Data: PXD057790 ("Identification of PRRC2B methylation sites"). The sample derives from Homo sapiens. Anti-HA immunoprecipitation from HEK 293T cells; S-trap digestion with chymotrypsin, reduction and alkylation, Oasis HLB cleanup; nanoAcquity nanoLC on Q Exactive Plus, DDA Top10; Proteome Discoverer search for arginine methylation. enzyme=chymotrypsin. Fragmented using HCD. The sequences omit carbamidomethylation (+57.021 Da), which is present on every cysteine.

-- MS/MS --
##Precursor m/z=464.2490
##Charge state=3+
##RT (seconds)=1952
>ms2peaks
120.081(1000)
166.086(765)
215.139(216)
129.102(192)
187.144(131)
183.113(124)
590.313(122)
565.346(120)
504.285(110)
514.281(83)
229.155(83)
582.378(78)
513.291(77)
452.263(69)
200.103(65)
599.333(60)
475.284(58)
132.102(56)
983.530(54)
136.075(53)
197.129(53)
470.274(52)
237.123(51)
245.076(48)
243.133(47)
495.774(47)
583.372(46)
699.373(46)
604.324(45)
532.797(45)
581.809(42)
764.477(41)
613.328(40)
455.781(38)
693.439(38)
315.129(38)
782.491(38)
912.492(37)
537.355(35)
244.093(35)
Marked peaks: F immonium at 120.081, y1 at 166.086, a2 at 215.139, b5-H2O at 565.346, b9-H2O++ at 504.285, b9++ at 513.291, b4-H2O at 452.263, int. AQ at 200.103, b4 at 470.274, y2 at 237.123, int. DE at 245.076, b2 at 243.133, b11-H2O++ at 604.324, b7-H2O at 764.477, b11++ at 613.328, b8++ at 455.781, b6-H2O at 693.439, int. AQD at 315.129, b7 at 782.491, int. QD at 244.093
First choice: EIARIKAQDEAF 99%
Precursor mass error: -0.0 ppm
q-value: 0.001
From protein: Large ribosomal subunit protein uL11m (MRPL11, Q9Y3B7)
Location: 119-130
Species: Homo sapiens
Neutral mass: 1389.725 Da